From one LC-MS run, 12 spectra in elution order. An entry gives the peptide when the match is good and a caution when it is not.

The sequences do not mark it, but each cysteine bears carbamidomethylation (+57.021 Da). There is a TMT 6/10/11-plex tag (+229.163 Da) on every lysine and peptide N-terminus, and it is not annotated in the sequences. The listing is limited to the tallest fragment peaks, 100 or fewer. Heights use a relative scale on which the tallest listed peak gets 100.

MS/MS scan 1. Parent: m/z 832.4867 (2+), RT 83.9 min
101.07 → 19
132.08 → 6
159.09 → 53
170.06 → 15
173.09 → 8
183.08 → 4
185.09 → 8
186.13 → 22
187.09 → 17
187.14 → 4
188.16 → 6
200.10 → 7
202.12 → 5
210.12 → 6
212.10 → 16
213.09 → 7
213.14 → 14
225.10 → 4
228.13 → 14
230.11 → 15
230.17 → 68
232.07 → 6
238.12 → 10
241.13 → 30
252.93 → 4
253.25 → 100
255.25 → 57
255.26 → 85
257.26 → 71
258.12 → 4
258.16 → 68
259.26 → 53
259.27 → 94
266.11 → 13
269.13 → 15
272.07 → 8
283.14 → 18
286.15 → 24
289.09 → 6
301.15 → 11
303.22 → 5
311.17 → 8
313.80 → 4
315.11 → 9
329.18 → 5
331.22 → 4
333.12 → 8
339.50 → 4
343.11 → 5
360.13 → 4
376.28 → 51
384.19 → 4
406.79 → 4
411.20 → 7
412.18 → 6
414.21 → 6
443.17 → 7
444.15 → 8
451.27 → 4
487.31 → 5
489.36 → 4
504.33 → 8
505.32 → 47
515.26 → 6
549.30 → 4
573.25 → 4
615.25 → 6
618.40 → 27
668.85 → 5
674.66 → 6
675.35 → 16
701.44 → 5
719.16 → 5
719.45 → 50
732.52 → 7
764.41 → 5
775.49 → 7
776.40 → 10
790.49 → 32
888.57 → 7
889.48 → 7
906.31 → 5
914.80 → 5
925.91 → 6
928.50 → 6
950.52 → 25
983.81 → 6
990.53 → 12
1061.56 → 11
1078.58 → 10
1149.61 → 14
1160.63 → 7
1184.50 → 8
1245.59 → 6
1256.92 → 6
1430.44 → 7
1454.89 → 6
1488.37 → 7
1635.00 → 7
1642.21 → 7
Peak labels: 376.28 y1 +K, 504.33 y2 +Q, 775.49 y5 +TAV, 888.57 y6 +I, 331.22 b1 +T, 675.35 b5, 776.40 b6 +T, 889.48 b7 +I, 990.53 b8 +T, 1061.56 b9 +A, 1160.63 b10 +V, 487.31 y2-NH3, 303.22 a1, 101.07 imm(Q), 230.17 intact tag
Best candidate: TATGDTITAVQK - highly likely, 90%

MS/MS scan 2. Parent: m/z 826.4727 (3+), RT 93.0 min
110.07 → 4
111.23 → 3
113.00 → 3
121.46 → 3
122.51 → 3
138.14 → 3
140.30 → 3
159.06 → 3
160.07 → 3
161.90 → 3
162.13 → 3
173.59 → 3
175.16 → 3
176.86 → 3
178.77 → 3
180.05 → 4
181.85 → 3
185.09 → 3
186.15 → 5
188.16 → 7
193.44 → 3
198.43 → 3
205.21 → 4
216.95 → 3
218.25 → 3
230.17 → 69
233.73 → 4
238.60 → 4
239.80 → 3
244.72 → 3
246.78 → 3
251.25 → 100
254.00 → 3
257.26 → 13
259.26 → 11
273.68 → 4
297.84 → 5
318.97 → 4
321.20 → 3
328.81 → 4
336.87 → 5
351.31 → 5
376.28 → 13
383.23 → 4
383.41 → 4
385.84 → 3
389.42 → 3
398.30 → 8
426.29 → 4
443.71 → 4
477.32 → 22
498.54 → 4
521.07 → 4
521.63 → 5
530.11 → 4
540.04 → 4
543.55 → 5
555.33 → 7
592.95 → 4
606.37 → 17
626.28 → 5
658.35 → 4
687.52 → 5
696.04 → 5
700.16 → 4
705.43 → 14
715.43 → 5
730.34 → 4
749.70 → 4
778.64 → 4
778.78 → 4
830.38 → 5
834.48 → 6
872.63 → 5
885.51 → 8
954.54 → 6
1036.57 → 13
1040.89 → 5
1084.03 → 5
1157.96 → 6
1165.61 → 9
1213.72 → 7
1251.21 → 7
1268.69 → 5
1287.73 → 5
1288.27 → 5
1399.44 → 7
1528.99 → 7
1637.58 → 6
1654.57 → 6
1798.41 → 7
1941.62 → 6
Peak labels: 376.28 y1 +K, 477.32 y2 +T, 606.37 y3 +E, 705.43 y4 +V, 834.48 y5 +E, 1036.57 y7 +TT, 1165.61 y8 +E, 426.29 b2 +PV, 555.33 b3 +E, 1213.72 b7, 398.30 a2, 230.17 intact tag
Best candidate: PVEKETAVETTEVETK - almost certain, 99%

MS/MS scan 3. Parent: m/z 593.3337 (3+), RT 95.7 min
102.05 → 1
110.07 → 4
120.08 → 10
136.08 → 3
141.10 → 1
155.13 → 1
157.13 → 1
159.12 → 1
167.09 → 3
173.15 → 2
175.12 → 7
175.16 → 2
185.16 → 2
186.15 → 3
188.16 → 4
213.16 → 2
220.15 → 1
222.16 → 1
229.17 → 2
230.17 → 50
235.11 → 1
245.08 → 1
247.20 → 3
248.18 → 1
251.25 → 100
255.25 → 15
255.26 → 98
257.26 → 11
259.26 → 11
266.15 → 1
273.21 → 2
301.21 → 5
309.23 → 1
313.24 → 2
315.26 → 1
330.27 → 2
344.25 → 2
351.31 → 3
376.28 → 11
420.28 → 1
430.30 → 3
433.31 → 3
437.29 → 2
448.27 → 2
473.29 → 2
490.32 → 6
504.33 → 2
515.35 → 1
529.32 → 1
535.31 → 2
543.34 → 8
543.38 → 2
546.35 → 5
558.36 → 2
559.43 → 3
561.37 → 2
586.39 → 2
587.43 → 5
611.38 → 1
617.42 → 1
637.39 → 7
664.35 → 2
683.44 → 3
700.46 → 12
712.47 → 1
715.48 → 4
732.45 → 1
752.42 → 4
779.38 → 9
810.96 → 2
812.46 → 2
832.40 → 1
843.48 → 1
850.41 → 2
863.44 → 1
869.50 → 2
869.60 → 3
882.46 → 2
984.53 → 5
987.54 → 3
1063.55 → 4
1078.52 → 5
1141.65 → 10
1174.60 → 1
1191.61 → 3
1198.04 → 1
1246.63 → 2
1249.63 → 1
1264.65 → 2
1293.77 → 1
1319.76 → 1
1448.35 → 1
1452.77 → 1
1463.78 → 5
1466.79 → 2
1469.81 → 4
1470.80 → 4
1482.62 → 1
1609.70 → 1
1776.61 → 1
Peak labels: 175.12 y1 +R, 700.46 y4 +PAK, 301.21 b1 +A, 448.27 b2 +F, 535.31 b3 +S, 664.35 b4 +E, 779.38 b5 +D, 850.41 b6 +A, 1078.52 b8 +LD, 515.35 y2-NH3, 586.39 y3-NH3, 683.44 y4-NH3, 832.40 b6-H2O, 273.21 a1, 420.28 a2, 102.05 imm(E), 120.08 imm(F), 230.17 intact tag
Best candidate: AFSEDALDPAKR - highly likely, 90%

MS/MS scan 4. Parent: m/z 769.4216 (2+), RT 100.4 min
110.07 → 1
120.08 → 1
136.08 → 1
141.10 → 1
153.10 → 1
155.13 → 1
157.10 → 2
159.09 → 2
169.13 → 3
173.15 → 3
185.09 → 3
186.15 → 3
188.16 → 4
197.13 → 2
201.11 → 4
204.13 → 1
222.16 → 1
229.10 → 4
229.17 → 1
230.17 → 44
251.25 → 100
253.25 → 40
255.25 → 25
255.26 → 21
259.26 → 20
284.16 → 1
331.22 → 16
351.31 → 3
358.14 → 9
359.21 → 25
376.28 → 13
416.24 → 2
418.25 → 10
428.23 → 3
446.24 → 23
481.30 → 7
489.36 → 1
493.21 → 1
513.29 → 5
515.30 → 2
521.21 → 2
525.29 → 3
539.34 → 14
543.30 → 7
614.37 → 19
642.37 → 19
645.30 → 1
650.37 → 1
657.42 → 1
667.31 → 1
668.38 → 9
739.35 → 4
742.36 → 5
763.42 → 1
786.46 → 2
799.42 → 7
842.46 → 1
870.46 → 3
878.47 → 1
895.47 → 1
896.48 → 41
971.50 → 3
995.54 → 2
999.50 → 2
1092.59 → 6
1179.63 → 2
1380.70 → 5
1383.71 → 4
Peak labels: 376.28 y1 +K, 539.34 y2 +Y, 668.38 y3 +E, 799.42 y4 +M, 896.48 y5 +P, 995.54 y6 +V, 1092.59 y7 +P, 1179.63 y8 +S, 359.21 b1 +E, 446.24 b2 +S, 543.30 b3 +P, 642.37 b4 +V, 870.46 b6 +PM, 999.50 b7 +E, 650.37 y3-H2O, 878.47 y5-H2O, 428.23 b2-H2O, 525.29 b3-H2O, 331.22 a1, 418.25 a2, 515.30 a3, 614.37 a4, 842.46 a6, 971.50 a7, 284.16 internal SPV, 358.14 internal PME, 521.21 internal PMEY, 136.08 imm(Y), 230.17 intact tag
Best candidate: ESPVPMEYK - almost certain, 99%

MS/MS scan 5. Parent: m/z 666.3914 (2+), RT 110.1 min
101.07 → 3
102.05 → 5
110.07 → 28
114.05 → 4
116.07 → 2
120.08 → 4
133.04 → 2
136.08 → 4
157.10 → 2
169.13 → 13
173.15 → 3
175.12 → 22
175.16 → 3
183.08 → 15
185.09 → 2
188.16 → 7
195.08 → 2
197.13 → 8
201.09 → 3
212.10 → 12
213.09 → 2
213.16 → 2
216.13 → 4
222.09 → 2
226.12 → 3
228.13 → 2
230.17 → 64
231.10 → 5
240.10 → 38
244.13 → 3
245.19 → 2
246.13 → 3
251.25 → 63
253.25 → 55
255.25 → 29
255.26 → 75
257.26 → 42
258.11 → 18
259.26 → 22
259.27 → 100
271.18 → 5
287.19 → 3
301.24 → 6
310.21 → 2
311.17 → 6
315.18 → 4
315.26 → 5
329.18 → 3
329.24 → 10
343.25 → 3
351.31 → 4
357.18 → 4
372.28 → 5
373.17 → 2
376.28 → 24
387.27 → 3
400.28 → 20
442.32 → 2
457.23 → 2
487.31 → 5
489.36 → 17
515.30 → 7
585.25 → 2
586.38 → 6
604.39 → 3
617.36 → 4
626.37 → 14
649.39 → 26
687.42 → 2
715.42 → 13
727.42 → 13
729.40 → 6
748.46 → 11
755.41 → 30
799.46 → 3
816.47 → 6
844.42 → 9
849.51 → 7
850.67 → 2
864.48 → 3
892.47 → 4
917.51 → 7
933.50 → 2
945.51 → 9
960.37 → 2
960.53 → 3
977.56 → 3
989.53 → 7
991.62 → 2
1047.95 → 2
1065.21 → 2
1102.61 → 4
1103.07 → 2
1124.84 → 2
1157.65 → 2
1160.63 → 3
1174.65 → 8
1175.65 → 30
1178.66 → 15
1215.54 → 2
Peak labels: 175.12 y1 +R, 387.27 y3 +VL, 617.36 y5 +TE, 989.53 y9, 343.25 b1 +I, 400.28 b2 +G, 487.31 b3 +S, 586.38 b4 +V, 715.42 b5 +E, 816.47 b6 +T, 945.51 b7 +E, 271.18 y2-NH3, 315.26 a1, 372.28 a2, 687.42 a5, 917.51 a7, 102.05 imm(E), 230.17 intact tag
Best candidate: IGSVETEVLR - highly likely, 90%

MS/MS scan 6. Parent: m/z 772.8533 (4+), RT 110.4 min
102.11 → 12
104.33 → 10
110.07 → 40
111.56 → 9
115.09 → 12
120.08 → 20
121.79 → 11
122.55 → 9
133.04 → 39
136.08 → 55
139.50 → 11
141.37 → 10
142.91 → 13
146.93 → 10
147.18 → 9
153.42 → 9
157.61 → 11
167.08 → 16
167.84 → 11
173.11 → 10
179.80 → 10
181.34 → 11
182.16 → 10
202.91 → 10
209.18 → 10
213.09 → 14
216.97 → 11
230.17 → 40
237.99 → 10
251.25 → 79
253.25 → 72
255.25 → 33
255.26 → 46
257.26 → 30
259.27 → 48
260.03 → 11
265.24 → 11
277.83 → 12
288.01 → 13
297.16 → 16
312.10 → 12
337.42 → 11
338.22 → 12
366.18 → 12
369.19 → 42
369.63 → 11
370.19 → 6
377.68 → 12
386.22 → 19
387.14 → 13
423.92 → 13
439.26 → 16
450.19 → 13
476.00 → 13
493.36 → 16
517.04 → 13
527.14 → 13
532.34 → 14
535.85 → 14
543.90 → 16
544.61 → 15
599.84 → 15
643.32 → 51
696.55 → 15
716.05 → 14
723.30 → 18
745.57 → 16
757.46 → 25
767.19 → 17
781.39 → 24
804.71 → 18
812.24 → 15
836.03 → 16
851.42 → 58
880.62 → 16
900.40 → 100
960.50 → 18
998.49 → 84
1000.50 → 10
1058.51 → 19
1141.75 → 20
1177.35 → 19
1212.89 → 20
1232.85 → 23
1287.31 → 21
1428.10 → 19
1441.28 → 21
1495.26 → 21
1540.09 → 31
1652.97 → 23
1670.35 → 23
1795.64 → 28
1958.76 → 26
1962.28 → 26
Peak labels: 386.22 y3 +PNR, 900.40 y8, 643.32 b3 +YYS, 851.42 b5 +HA, 998.49 b6 +F, 369.19 y3-NH3, 297.16 internal PQA, 110.07 imm(H), 120.08 imm(F), 133.04 imm(C(cam)), 136.08 imm(Y), 230.17 intact tag
Best candidate: YYSHAFPQASELQCNYPCAGEPNR - about even, 60%

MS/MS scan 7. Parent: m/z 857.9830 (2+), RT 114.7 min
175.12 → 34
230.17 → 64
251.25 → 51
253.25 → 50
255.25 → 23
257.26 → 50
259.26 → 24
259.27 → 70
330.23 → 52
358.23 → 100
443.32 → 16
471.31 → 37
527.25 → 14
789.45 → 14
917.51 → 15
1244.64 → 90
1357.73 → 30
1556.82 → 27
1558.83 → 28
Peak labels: 175.12 y1 +R, 789.45 y7, 917.51 y8 +Q, 1244.64 y11 +PTE, 1357.73 y12 +I, 358.23 b1 +Q, 471.31 b2 +I, 330.23 a1, 443.32 a2, 527.25 internal PTEQA, 230.17 intact tag
Best candidate: QIPTEQATSELLR - highly likely, 90%

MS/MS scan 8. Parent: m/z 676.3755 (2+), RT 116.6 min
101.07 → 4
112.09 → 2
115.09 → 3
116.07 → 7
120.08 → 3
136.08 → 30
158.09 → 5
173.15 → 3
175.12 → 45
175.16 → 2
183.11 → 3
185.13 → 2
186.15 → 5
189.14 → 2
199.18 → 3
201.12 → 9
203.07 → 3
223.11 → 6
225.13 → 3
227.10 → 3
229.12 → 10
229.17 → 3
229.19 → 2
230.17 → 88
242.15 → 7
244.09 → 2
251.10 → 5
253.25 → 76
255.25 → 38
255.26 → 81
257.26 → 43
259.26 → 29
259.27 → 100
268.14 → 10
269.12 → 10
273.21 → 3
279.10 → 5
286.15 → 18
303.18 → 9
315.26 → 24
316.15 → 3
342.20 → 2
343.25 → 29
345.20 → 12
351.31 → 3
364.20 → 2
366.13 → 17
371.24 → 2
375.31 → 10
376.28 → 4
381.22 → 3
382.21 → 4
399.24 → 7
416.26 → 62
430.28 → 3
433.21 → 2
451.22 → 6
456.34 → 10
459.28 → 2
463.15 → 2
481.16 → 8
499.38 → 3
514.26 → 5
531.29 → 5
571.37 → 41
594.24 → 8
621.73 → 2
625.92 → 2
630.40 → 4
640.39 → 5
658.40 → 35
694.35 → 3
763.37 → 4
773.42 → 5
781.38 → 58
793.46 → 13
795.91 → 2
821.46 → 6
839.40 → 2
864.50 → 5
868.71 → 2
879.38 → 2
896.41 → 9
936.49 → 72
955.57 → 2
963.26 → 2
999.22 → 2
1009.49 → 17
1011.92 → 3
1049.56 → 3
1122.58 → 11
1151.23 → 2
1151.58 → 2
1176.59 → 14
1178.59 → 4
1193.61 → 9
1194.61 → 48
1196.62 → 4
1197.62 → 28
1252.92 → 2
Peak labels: 175.12 y1 +R, 303.18 y2 +Q, 416.26 y3 +L, 531.29 y4 +D, 694.35 y5 +Y, 781.38 y6 +S, 896.41 y7 +D, 1009.49 y8 +L, 343.25 b1 +L, 456.34 b2 +L, 571.37 b3 +D, 658.40 b4 +S, 821.46 b5 +Y, 936.49 b6 +D, 158.09 y1-NH3, 286.15 y2-NH3, 399.24 y3-NH3, 514.26 y4-NH3, 763.37 y6-H2O, 879.38 y7-NH3, 640.39 b4-H2O, 315.26 a1, 630.40 a4, 793.46 a5, 316.15 internal LDS, 366.13 internal DSY, 481.16 internal DSYD, 101.07 imm(Q), 112.09 imm(R-NH3), 136.08 imm(Y), 230.17 intact tag
Best candidate: LLDSYDLQR - almost certain, 99%

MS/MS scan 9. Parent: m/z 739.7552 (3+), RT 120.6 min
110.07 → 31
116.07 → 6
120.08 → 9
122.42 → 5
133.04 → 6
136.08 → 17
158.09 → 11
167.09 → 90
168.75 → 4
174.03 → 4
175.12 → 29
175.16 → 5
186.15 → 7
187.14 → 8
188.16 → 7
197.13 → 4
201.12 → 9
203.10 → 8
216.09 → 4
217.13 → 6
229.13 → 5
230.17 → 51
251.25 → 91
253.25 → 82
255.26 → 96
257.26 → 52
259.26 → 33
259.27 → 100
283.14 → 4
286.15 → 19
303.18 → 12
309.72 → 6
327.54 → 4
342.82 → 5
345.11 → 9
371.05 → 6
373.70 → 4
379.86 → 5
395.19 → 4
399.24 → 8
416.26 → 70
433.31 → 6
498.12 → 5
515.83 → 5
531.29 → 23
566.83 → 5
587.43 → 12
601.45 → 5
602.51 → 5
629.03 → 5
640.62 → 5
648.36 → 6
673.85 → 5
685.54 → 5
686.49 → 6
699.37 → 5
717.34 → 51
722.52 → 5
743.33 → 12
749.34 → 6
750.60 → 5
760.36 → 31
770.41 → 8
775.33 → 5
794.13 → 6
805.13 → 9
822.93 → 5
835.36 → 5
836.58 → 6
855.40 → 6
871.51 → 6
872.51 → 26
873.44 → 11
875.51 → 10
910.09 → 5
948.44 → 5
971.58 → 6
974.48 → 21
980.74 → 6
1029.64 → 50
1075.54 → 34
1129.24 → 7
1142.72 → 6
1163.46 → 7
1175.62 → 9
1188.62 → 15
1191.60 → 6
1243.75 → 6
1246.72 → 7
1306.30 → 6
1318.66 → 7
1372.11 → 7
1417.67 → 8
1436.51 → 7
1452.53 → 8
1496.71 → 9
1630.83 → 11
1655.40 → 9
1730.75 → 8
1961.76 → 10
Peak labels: 175.12 y1 +R, 303.18 y3 +GA, 416.26 y4 +I, 531.29 y5 +D, 760.36 y7 +ND, 873.44 y8 +I, 974.48 y9 +T, 1075.54 y10 +T, 1188.62 y11 +I, 1630.83 y15, 587.43 b1 +K, 686.49 b2 +V, 1029.64 b5 +VED, 1142.72 b6 +I, 1243.75 b7 +T, 158.09 y1-NH3, 229.13 y2-NH3, 286.15 y3-NH3, 399.24 y4-NH3, 743.33 y7-NH3, 345.11 internal NDD, 230.17 intact tag
Best candidate: KVVEDITTINDDIGAR - almost certain, 99%

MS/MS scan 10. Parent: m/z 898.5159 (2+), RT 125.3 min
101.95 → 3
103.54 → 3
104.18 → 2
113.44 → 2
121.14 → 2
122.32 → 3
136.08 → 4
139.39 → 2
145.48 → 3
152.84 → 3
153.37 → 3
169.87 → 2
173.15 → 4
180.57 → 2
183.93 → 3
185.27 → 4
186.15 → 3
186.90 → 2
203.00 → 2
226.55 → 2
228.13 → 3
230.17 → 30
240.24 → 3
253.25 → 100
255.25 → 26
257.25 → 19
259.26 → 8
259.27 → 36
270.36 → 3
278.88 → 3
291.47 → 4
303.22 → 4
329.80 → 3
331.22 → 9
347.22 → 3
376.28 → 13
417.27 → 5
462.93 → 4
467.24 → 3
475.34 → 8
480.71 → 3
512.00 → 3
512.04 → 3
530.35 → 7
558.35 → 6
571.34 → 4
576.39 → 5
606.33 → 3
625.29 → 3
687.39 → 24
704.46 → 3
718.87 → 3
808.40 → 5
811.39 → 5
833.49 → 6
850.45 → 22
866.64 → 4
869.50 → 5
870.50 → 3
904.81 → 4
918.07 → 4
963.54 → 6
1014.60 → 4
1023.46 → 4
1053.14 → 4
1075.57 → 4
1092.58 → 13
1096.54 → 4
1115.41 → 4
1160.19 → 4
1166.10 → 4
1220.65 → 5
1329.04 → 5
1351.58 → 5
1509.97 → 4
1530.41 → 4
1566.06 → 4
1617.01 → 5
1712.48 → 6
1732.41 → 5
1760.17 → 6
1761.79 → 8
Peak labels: 376.28 y1 +K, 475.34 y2 +V, 576.39 y3 +T, 704.46 y4 +Q, 833.49 y5 +E, 331.22 b1 +T, 558.35 b3 +NL, 687.39 b4 +E, 850.45 b5 +Y, 963.54 b6 +I, 1092.58 b7 +E, 1220.65 b8 +Q, 303.22 a1, 417.27 a2, 530.35 a3, 136.08 imm(Y), 230.17 intact tag
Best candidate: TNLEYIEQTVK - almost certain, 99%

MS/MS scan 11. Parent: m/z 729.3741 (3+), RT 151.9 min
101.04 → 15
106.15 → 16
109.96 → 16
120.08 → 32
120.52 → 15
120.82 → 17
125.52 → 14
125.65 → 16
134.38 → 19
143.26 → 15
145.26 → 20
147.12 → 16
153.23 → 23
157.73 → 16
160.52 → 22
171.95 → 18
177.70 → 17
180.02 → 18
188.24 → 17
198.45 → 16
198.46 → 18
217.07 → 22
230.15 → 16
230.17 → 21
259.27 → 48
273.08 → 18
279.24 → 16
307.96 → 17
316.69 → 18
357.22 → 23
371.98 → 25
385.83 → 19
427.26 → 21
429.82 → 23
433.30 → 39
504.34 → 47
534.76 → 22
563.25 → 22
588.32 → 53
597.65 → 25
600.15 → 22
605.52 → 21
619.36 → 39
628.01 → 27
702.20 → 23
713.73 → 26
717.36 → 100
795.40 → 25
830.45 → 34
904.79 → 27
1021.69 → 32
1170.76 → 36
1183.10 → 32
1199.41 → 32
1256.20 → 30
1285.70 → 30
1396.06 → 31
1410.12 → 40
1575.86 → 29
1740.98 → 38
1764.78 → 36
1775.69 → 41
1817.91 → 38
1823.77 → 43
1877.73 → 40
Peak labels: 433.30 y2 +GK, 504.34 y3 +A, 619.36 y4 +D, 588.32 b3 +TEQ, 717.36 b4 +E, 830.45 b5 +L, 120.08 imm(F), 230.17 intact tag
Best candidate: TEQELM(+15.99)SGIEGFDAGK - highly likely, 90%

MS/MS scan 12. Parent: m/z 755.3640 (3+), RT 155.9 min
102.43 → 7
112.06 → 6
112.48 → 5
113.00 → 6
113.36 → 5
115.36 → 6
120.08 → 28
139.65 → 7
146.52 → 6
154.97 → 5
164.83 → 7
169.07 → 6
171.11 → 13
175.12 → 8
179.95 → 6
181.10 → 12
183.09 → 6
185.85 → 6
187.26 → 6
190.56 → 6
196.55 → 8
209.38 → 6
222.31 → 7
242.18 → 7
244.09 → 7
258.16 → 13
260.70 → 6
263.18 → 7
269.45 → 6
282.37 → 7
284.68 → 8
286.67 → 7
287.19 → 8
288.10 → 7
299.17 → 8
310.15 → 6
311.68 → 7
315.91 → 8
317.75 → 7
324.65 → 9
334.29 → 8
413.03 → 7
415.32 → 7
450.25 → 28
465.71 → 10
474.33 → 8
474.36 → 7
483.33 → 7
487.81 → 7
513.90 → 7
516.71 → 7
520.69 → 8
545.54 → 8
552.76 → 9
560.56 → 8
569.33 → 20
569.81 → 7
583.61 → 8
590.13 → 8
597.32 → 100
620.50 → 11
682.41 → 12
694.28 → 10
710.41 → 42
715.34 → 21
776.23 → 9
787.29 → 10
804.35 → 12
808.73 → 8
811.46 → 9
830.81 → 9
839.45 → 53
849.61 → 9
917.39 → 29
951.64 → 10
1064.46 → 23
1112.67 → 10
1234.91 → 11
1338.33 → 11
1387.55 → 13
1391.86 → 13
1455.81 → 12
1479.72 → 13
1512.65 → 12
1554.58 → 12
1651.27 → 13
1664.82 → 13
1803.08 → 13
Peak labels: 175.12 y1 +R, 287.19 b1 +G, 450.25 b2 +Y, 597.32 b3 +F, 710.41 b4 +I, 839.45 b5 +E, 258.16 y2-CH4SO, 715.34 y6-CH4SO, 917.39 y8-CH4SO, 1064.46 y9-CH4SO, 569.33 a3, 682.41 a4, 811.46 a5, 120.08 imm(F)
Best candidate: GYFIEPTVFSDVNEDM(+15.99)R - highly likely, 90%

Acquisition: Taxon: Mytilus galloprovincialis. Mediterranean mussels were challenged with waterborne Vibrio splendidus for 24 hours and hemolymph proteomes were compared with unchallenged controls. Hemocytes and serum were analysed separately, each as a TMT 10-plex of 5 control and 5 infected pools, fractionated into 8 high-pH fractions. Experimental condition: run type: fraction series; material: hemocytes; tmt mix: 5 control and 5 Vibrio splendidus infected pools; fraction: high pH fraction 4. Digestion enzyme: trypsin. Instrument of acquisition: LTQ Orbitrap Elite.